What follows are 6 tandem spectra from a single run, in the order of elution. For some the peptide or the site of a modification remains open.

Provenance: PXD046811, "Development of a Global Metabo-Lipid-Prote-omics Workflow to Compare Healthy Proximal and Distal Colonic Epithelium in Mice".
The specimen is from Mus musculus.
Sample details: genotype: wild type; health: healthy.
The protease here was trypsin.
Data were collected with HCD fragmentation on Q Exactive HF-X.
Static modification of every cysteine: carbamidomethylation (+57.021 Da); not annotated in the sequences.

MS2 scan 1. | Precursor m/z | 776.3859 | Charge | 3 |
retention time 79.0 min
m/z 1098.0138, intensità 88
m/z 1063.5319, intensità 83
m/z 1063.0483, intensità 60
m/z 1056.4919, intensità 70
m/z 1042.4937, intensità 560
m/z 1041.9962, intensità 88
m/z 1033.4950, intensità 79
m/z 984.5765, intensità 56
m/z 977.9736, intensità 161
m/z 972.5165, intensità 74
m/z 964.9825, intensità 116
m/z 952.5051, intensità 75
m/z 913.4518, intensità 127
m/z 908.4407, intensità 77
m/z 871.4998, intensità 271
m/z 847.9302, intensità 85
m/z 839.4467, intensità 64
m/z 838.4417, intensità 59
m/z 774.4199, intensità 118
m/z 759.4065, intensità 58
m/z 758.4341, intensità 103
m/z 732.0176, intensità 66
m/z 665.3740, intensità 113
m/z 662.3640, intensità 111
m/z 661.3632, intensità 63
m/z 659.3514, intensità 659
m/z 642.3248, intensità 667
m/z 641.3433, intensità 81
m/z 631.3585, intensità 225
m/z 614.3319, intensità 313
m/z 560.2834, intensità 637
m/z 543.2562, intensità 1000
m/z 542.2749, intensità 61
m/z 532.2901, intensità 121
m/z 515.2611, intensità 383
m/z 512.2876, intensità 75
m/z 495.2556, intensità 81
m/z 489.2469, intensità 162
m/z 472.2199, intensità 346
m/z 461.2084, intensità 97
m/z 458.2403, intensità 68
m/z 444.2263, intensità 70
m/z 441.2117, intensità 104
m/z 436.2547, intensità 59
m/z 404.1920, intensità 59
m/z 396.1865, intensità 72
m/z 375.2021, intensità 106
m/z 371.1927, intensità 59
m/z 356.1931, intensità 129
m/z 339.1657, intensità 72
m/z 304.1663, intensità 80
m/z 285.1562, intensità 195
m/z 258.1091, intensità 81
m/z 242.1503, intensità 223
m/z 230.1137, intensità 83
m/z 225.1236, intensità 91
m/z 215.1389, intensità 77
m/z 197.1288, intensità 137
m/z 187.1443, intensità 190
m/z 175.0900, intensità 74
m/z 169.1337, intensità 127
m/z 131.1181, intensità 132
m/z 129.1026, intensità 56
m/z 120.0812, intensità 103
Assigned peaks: 659.3514 = y6-H2O, 489.2469 = y4-H2O, 774.4199 = y7, 964.9825 = y18++, 908.4407 = y17++, 512.2876 = b5, 175.0900 = a2, 972.5165 = y9, 1063.0483 = y20++, 129.1026 = y1-H2O
Candidate sequences:
1. MAPVILTCHSTGSPTPAVSWSK (60%)

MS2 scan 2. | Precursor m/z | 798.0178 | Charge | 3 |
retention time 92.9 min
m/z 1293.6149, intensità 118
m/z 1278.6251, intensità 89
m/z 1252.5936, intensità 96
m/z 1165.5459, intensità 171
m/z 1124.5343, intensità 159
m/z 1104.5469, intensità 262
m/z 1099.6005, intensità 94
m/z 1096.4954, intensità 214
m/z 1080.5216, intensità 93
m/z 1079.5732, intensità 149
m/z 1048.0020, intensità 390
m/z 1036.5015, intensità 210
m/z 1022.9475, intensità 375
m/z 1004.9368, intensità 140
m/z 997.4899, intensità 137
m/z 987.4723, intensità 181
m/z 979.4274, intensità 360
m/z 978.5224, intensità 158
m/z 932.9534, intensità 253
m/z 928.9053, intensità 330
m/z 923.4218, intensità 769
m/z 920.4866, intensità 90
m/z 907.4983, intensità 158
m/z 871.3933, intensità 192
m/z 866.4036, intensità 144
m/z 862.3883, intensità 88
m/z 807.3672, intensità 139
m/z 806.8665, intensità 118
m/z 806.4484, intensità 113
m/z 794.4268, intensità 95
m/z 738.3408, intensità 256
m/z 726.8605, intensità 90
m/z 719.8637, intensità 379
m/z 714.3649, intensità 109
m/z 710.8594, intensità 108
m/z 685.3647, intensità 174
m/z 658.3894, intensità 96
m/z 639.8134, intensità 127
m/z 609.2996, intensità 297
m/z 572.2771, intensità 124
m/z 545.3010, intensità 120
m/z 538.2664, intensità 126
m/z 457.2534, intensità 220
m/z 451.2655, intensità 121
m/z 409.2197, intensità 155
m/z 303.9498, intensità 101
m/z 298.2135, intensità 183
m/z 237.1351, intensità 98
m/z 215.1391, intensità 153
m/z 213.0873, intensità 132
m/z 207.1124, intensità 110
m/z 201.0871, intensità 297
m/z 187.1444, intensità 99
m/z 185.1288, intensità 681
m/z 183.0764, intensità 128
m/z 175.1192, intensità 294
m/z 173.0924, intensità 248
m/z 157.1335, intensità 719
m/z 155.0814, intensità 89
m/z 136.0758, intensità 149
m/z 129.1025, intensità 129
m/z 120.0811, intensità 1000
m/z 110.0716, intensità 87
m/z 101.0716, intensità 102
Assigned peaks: 120.0811 = Imm-F, 1022.9475 = y16++, 979.4274 = y15++, 928.9053 = y14++, 201.0871 = b2, 175.1192 = y1, 173.0924 = a2, 1096.4954 = y17++, 871.3933 = y13++, 987.4723 = y7, 1124.5343 = y8, 136.0758 = Imm-Y, 807.3672 = y12++ M+1, 183.0764 = b2-H2O, 806.8665 = y12++, 714.3649 = y5, 101.0716 = Imm-Q, 1252.5936 = y9, 726.8605 = y11++, 862.3883 = y13-H2O++, 110.0716 = Imm-H
Candidate sequences:
1. EAFSTDECSIQHCLYQFTR (99%)
Apparently also in the isolation window: VHLTPYTVDSPTCDFLELQR/3 at m/z 797.73, with 237.1351 = b2, 451.2655 = b4, 545.3010 = y4, 658.3894 = y5, 920.4866 = y7, 1080.5216 = y8

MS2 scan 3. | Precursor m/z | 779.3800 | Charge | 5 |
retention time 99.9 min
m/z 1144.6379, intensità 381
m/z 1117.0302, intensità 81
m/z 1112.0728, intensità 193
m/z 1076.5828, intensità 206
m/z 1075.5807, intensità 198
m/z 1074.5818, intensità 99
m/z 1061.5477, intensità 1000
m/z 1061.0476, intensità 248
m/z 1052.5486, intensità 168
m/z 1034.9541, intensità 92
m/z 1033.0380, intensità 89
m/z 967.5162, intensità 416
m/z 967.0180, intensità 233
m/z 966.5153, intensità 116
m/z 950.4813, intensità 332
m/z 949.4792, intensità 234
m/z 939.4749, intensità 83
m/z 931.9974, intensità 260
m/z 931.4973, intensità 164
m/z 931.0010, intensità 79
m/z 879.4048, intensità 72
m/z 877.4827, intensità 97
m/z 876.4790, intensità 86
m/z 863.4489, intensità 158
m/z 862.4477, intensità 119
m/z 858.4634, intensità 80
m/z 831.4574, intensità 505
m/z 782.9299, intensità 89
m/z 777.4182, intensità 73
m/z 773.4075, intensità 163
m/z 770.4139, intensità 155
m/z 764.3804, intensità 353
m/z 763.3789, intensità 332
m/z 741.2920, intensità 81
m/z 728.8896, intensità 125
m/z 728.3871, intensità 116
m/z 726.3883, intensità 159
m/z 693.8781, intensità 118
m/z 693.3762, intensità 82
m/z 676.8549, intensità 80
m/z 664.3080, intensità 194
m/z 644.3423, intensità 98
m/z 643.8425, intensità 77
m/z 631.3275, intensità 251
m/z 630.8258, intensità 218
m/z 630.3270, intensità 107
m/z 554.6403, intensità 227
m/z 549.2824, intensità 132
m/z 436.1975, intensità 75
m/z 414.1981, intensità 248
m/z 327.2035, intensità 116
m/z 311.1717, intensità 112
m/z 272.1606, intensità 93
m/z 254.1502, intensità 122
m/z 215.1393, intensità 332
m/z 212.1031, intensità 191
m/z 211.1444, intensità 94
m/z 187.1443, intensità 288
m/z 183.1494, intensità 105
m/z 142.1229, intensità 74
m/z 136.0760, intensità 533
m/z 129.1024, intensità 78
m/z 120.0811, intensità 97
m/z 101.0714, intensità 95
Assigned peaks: 136.0760 = Imm-Y, 831.4574 = y14++, 554.6403 = y14+++, 1052.5486 = y8, 726.3883 = y12++, 120.0811 = Imm-F, 101.0714 = Imm-Q, 1034.9541 = b18++, 782.9299 = y13++, 939.4749 = y7, 741.2920 = b7, 676.8549 = y11++
Candidate sequences:
1. GTHMENAYDFYKPNLASEYPLVDGKLSIQCYLR (90%)
Apparently also in the isolation window: LTGMAFRVPTPNVSVVDLTCR/3 at m/z 778.41, with 215.1393 = b2, 272.1606 = b3, 436.1975 = y3, 549.2824 = y4, 664.3080 = y5, 763.3789 = y6, 862.4477 = y7, 876.4790 = b8, 949.4792 = y8, 1074.5818 = b10

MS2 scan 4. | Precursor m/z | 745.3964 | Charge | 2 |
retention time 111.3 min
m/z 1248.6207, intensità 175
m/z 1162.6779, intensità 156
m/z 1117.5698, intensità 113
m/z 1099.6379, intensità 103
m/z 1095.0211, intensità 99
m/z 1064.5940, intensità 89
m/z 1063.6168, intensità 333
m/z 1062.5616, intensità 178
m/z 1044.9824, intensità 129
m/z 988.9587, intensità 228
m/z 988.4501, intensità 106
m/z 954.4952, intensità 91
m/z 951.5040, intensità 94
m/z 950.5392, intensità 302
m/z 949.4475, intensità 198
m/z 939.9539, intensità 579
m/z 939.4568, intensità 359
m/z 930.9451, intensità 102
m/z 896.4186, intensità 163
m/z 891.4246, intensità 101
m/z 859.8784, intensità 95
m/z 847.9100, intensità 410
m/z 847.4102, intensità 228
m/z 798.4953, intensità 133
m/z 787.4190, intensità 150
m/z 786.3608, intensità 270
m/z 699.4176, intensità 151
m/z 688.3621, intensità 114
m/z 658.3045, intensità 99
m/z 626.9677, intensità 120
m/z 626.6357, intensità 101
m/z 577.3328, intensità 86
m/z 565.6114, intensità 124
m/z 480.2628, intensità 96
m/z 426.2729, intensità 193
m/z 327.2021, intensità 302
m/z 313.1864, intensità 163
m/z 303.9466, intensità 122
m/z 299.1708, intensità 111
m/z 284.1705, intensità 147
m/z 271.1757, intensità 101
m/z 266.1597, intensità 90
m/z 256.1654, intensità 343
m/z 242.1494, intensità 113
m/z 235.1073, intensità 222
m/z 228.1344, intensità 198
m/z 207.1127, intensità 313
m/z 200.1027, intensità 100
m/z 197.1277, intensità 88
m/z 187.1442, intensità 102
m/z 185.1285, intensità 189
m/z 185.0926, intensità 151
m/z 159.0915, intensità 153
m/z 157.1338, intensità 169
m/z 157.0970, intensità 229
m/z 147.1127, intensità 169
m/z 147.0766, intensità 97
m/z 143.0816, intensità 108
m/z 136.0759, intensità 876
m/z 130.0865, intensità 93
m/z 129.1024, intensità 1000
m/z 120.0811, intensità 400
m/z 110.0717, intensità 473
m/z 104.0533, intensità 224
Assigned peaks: 129.1024 = y1-H2O, 136.0759 = Imm-Y, 120.0811 = Imm-F, 104.0533 = Imm-M, 1248.6207 = y9, 147.1127 = y1, 159.0915 = Imm-W, 1117.5698 = y8, 480.2628 = y3, 130.0865 = y1-NH3, 954.4952 = y7
Candidate sequences:
1. KLMYFLVDFWK (99%)

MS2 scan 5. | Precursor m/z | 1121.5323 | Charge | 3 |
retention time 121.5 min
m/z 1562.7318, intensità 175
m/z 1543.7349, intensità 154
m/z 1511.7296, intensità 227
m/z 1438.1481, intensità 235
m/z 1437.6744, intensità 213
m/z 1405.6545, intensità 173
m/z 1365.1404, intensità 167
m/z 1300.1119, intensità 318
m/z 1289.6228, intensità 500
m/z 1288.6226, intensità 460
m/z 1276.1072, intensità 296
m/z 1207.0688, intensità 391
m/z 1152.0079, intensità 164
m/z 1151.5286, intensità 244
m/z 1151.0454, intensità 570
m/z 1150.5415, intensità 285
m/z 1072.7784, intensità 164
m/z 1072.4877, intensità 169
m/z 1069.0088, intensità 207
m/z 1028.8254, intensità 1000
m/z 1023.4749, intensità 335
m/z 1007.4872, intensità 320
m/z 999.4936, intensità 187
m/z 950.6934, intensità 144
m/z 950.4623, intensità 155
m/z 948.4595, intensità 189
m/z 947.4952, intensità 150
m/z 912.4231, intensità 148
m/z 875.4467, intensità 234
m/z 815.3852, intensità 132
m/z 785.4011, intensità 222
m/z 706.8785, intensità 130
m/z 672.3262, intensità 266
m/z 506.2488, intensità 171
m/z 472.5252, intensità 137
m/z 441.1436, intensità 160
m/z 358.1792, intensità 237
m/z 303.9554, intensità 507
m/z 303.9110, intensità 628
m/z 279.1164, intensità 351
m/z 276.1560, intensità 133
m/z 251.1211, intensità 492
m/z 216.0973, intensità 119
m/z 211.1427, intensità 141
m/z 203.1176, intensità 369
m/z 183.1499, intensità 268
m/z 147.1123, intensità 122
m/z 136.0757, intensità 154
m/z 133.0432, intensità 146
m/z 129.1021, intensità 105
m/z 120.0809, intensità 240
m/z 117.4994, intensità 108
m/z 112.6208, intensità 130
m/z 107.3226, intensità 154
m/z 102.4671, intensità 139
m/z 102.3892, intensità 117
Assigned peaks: 1028.8254 = y25+++, 1151.0454 = y19++ M+1, 1289.6228 = y11 M+1, 251.1211 = a2, 1288.6226 = y11, 1207.0688 = y20++, 279.1164 = b2, 1300.1119 = y21++, 1150.5415 = y19++, 120.0809 = Imm-F, 358.1792 = internal PIM[Oxidation], 785.4011 = internal PIM[Oxidation]QWL, 1437.6744 = y23++, 1069.0088 = y18++, 506.2488 = y4, 136.0757 = Imm-Y, 1543.7349 = y13-H2O, 947.4952 = y8, 133.0432 = Imm-C(cam), 276.1560 = y2, 147.1123 = y1, 129.1021 = y1-H2O
Candidate sequences:
1. FMPIM[Oxidation]QWLYFDALECLPEDKEALTEEK (90%)

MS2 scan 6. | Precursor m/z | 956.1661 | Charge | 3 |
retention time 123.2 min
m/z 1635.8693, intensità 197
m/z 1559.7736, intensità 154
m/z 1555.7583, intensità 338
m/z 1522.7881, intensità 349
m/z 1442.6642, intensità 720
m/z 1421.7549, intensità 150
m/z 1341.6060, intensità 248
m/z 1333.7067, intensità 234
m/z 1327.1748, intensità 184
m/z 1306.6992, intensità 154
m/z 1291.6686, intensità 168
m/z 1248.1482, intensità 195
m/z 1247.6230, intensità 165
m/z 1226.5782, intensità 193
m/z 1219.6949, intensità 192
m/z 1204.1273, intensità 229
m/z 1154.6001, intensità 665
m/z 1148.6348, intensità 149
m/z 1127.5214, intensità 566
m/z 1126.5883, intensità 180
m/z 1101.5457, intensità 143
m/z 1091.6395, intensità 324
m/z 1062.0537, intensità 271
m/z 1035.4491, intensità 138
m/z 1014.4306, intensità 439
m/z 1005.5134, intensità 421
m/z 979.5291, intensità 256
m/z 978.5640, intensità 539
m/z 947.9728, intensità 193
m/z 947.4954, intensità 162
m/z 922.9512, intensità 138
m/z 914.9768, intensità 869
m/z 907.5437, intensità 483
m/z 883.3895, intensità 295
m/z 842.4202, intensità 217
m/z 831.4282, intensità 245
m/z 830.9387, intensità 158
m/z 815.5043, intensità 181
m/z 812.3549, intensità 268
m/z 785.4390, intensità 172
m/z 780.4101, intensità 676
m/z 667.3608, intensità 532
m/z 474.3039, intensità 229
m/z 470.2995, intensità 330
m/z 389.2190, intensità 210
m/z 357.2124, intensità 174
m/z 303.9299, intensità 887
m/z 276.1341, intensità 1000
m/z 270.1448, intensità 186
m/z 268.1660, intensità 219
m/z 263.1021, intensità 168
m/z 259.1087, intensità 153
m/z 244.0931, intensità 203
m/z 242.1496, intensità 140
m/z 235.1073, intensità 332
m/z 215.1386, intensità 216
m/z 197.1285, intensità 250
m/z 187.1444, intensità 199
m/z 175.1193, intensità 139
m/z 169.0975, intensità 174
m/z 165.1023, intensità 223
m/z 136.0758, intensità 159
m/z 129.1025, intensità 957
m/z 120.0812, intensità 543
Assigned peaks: 129.1025 = y1-H2O, 1154.6001 = y21++, 1005.5134 = y18++, 1062.0537 = y19++, 197.1285 = b2-H2O, 1204.1273 = y22++, 268.1660 = b3-H2O, 215.1386 = b2, 187.1444 = a2, 136.0758 = Imm-Y
Candidate sequences:
1. LTASSVGQIVGLCSEEIKQIVSEYAGK (60%)
Apparently also in the isolation window: DLKITDVIMAFQAMCR/2 at m/z 956.48, with 175.1193 = y1, 357.2124 = b3, 470.2995 = b4, 785.4390 = b7, 812.3549 = y6, 883.3895 = y7, 1014.4306 = y8, 1226.5782 = y10, 1341.6060 = y11, 1442.6642 = y12